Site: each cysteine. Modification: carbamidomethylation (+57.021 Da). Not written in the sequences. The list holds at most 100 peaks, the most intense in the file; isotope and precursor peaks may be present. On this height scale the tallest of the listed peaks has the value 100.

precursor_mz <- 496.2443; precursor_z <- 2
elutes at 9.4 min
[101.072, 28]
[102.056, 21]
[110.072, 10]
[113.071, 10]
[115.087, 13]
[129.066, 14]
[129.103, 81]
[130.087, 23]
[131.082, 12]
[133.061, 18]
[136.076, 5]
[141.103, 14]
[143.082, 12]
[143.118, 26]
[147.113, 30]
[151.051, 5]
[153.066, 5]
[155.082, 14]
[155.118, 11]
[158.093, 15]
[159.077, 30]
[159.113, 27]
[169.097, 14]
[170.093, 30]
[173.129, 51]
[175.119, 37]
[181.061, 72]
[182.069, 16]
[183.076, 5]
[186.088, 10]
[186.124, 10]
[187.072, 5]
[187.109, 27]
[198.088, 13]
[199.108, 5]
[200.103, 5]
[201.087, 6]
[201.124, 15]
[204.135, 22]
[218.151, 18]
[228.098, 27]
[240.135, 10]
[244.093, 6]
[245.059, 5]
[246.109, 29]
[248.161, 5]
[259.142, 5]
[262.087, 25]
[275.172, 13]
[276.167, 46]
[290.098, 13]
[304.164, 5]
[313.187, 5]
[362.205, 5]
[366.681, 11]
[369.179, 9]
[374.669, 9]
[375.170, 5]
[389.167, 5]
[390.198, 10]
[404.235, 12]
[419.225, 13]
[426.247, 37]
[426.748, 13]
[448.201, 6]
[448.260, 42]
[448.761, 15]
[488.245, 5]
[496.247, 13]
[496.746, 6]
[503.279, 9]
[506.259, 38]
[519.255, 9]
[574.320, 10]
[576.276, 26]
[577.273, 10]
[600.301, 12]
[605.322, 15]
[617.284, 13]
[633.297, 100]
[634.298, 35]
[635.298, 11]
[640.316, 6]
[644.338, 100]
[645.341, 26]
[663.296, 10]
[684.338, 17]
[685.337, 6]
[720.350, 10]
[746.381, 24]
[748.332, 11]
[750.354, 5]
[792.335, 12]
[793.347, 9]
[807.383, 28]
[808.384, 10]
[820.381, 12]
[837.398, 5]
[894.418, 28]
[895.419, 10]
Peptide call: TGSLGGGGETR (firm, 99%)
Modified residues: none
Calculated monoisotopic mass: 990.4730 Da
Mass error: +1.0 ppm
Explained intensity: 25%
Backbone bonds with an ion: 7 of 10
From protein: Uncharacterized protein (D9Q98_006435, A0A9D4TKD1)
Location: 190-200
Measured neutral mass: 990.474 Da
Residues the ladder does not order: T1-G2, G7-E9
Assigned peaks: 102.056 is Imm-E, 131.082 is a2, 158.093 is y1-NH3, 159.077 is b2, 175.119 is y1, 228.098 is b3-H2O, 244.093 is int. GGE, 246.109 is b3, 259.142 is y2-NH3, 276.167 is y2, 496.247 is precursor++, 496.746 is precursor++ 13C, 519.255 is y5, 576.276 is y6, 633.297 is y7, 634.298 is y7 13C, 635.298 is y7 13C2, 746.381 is y8

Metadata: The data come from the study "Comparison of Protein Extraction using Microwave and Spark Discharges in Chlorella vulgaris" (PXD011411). organism=Chlorella vulgaris. The sample: material: whole cells; treatment: spark discharge; extract: pellet; time: directly processed. Proteolysis: trypsin. Acquisition: HCD on Q Exactive.